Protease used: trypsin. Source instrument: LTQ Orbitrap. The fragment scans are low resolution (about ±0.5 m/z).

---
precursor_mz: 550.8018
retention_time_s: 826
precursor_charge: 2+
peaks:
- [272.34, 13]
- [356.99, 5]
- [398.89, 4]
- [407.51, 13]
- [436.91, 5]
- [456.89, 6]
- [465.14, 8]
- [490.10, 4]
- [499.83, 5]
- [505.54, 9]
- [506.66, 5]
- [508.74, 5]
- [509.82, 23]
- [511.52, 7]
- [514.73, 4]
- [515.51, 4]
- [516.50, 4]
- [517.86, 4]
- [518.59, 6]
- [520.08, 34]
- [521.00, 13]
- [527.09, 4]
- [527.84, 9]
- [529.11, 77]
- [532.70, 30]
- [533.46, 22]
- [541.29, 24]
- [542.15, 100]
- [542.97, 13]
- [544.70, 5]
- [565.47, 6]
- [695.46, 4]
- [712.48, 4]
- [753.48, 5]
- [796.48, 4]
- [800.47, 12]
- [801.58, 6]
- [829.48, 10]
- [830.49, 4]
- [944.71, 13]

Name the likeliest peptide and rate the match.
* TSVTFHRPR	99%

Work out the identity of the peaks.
* 272.34 = y2
* 565.47 = y4
* 712.48 = y5
* 356.99 = y5++
* 407.51 = y6++
* 456.89 = y7++
* 829.48 = b7
* 695.46 = y5-NH3
* 796.48 = y6-NH3
* 542.15 = parent-H2O++
* 830.49 = b7 isotope

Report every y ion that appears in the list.
y2, y4, y5, y6 and y7.